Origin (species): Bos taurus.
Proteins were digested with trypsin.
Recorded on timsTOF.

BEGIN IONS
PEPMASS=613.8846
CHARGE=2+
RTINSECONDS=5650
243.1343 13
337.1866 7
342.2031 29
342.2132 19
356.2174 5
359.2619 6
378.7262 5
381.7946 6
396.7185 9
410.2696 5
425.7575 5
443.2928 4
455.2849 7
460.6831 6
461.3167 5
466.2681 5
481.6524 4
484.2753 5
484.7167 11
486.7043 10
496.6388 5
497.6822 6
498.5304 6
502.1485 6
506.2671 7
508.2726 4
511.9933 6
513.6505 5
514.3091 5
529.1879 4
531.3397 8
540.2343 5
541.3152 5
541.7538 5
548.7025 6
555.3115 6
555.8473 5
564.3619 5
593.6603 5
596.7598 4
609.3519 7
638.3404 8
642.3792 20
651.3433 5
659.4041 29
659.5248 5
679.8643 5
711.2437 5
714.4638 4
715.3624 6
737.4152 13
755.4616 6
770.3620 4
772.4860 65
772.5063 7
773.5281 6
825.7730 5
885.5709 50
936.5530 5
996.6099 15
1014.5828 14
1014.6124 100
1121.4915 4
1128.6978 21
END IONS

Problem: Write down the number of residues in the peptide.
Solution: The peptide has 11 residues.

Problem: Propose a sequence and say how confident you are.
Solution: VIEIIQATVIK - very strong, 99%

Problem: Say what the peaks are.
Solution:
243.1343: int IE
342.2031: b3
356.2174: int IEI
359.2619: y3
443.2928: y8(2+)
455.2849: b4
484.2753: int EIIQ
531.3397: y5
555.8473: y10-17(2+)
564.3619: y10(2+)
642.3792: y6-17
659.4041: y6
755.4616: y7-17
772.4860: y7
885.5709: y8
996.6099: y9-18
1014.6124: y9

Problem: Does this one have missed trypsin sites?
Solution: None were missed.

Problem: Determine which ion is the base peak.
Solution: Peak m/z 1014.6124 -> y9: the last 9 residues (EIIQATVIK), charge 1+.

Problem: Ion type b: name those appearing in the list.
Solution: b3 and b4.

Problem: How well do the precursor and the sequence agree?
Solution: Theoretical m/z 613.8896; mass error -8.1 ppm.